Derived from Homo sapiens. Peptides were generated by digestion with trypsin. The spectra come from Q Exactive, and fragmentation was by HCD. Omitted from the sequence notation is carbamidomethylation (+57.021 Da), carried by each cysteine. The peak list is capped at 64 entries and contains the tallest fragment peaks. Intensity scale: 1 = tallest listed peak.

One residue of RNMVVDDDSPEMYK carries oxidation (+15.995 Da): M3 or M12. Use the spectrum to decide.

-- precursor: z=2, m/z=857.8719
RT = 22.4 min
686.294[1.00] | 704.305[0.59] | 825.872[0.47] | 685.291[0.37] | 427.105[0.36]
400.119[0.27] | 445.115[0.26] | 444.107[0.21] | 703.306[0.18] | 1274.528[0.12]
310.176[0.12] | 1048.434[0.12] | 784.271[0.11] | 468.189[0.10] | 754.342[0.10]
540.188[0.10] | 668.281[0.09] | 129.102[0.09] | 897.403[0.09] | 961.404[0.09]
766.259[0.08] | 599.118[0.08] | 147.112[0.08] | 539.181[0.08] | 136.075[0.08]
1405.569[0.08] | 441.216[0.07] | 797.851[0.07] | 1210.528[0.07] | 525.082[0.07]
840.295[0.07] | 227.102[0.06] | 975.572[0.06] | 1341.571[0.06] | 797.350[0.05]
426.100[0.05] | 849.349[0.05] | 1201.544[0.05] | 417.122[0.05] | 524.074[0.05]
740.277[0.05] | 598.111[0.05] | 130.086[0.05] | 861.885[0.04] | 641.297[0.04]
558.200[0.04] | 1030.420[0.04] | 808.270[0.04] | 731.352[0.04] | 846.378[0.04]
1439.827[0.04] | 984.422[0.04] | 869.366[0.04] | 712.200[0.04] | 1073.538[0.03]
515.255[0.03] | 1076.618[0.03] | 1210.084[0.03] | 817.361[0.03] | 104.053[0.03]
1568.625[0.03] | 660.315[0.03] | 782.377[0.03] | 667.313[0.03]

The peptide is RNM[+15.9949]VVDDDSPEMYK, with the modification on M3. On the basis of y6 at 754.342, b9 at 1048.434 and b11 at 1274.528, the site that fits is M3, not M12.

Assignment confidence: 0.99
Ions assigned: precursor-CH4SO²⁺ 825.872, b11 1274.528, y2 310.176, b9 1048.434, y6 754.342, y1-H2O 129.102, b8-CH4SO 897.403, b8 961.404, y1 147.112, immonium Y 136.075, b12 1405.569, y3 441.216, b11-CH4SO 1210.528, b12-CH4SO 1341.571, y1-NH3 130.086, b9-H2O 1030.420, b6 731.352, b7 846.378, y7 869.366, immonium M 104.053, b13 1568.625, b7-CH4SO 782.377, y5 667.313